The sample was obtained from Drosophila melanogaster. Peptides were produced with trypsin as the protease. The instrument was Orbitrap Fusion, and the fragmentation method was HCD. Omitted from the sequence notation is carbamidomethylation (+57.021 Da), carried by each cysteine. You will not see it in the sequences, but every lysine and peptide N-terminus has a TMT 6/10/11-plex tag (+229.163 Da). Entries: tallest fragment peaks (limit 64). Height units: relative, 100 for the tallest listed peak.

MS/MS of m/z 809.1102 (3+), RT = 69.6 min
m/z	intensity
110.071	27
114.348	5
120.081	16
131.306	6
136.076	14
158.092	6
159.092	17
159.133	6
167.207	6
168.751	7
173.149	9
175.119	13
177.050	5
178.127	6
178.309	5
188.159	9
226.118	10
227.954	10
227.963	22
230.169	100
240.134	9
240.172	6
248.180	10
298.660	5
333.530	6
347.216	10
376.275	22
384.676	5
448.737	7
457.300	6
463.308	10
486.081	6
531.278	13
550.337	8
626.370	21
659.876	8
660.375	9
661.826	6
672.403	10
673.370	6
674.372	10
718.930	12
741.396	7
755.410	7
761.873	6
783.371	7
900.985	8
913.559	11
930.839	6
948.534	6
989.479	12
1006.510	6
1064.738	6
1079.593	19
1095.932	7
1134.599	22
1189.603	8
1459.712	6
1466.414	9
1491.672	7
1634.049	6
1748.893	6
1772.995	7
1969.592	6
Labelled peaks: 230.169 -> intact tag, 376.275 -> y1, 626.370 -> y3, 1079.593 -> y7, 159.092 -> imm W, 136.076 -> imm Y, 531.278 -> b2, 718.930 -> y8^2, 989.479 -> b6, 463.308 -> y2, 741.396 -> y4
Best hit: WDESLEKPQLDYSK
Certainty: firm, 99%
Competing matches: none
Mods: only the fixed ones
Matched intensity: 36%
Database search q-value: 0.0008
Source protein: Protein flightless-1 (fliI, Q24020)
Residues: 474-487
Protein's organism: Drosophila melanogaster
Neutral mass: 2424.309 Da
Residues whose order the peaks leave open: W1-D2, E3-E6, P8-L10